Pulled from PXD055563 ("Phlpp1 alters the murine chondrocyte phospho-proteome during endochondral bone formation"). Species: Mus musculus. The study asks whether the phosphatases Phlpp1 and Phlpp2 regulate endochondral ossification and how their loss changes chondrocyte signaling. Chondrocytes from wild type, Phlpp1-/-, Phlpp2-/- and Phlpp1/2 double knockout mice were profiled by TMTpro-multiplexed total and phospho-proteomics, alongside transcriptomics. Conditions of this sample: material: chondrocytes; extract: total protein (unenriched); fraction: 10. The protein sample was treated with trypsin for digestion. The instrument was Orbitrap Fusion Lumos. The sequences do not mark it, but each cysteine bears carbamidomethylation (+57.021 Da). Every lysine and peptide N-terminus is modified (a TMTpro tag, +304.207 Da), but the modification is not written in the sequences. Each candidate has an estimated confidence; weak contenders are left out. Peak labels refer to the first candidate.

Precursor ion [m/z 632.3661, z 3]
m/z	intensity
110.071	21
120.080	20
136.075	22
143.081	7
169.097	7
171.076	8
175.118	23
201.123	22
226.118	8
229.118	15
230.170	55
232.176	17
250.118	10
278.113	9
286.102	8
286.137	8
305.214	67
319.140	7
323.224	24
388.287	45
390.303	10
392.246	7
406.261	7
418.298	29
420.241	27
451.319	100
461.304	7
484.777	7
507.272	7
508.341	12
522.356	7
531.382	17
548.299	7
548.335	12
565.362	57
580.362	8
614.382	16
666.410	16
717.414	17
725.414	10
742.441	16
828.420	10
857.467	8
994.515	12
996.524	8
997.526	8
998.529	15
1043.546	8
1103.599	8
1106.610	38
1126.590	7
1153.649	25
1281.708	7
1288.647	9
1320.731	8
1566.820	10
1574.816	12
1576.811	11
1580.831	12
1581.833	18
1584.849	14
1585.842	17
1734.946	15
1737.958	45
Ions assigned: 136.075 immonium Y, 305.214 tag ion, 392.246 a1, 420.241 b1, 451.319 y1, 614.382 y2, 725.414 y3-NH3, 742.441 y3, 857.467 y4, 1043.546 y5, 1153.649 b4, 1281.708 b5
Candidate sequences:
* DKWDQYK (99%)
Chemical formula: C69[13C]21H138N14[15N]6O23; Mass error: -0.3 ppm; Cleavages seen: 6 of 6; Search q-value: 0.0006; Protein match: Calcium homeostasis endoplasmic reticulum protein (Cherp, Q8CGZ0); Location: 887-893; Organism: Mus musculus; Observed mass: 1894.076 Da; Order taken from the database: none